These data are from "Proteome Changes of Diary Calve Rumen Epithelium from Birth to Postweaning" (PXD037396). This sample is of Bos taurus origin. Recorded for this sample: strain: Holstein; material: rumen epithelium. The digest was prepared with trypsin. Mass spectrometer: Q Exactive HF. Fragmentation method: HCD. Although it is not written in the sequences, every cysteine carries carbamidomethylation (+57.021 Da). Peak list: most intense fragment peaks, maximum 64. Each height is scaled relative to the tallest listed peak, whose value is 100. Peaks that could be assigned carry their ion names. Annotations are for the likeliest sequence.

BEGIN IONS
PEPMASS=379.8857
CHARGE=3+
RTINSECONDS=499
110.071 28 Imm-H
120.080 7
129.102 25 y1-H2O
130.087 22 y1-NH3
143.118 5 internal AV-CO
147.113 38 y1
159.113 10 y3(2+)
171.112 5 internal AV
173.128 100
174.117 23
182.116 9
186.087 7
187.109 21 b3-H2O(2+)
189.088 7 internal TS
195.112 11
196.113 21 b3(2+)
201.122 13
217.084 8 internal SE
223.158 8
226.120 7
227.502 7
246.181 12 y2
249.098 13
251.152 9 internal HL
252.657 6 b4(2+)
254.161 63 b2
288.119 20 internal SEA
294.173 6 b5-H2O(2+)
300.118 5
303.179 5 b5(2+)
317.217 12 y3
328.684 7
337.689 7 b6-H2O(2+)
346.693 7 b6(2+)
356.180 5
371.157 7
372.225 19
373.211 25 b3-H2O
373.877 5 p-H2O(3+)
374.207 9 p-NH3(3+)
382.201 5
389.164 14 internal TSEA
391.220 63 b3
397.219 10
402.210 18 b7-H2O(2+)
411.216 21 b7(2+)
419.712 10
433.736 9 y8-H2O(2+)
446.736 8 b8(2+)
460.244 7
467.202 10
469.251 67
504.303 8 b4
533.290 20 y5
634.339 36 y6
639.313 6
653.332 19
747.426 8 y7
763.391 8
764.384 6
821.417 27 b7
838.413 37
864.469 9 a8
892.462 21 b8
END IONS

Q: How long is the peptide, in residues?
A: 10 amino acid residues.

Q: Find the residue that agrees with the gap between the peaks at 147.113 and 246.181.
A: Measured gap 99.068 versus residue mass 99.068: a match to valine (V).

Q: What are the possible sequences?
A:
1. RPHLTSEAVK [confident]

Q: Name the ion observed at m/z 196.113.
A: That's b3(2+) at m/z 196.113, in other words the first 3 residues (RPH), charge 2+.

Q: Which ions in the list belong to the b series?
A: b2, b3, b4, b5, b6, b7 and b8.

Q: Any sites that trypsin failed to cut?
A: Zero.